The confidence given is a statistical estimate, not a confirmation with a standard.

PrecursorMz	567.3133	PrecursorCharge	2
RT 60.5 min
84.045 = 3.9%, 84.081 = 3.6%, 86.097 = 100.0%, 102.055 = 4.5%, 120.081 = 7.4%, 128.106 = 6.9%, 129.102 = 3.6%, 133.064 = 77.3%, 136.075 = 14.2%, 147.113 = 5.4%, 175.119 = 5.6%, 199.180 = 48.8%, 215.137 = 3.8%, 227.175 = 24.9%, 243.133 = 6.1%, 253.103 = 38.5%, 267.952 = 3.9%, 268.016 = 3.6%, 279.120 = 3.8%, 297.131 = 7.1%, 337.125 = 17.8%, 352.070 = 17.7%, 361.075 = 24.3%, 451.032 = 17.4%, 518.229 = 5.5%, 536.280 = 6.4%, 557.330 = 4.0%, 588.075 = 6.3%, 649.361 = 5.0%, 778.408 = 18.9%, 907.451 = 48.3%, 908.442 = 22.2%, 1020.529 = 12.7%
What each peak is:
  175.119 y1 +R
  536.280 y4 +DFV
  649.361 y5 +L
  778.408 y6 +E
  907.451 y7 +E
  1020.529 y8 +L
  227.175 b2 +IL
  199.180 a2
  215.137 int(LE-CO)
  243.133 int(LE)
  84.045 imm E-H2O
  86.097 imm L/I
  102.055 imm E
  120.081 imm F
Rank 1: ILEELDFVR
Est. probability: 0.99
Modified residues: none
Elemental formula: C52H84N12O16
Error: -0.7 ppm
Matched intensity: 51%
Protein: Structural maintenance of chromosomes protein 3 (SMC3, P47037)
Position in protein: 701-709
Precursor neutral mass: 1132.612 Da

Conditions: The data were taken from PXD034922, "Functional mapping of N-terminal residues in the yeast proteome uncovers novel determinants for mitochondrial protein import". The origin of the sample is Saccharomyces cerevisiae. Conditions of this sample: strain: BY4741; material: cells; genotype: NAT3-protein A tagged; treatment: bait Nat3p (NatB); extract: IgG affinity purification of translating ribosomes (sel-TRAP). The digestion used trypsin. Instrument: Q Exactive (fragmentation by HCD).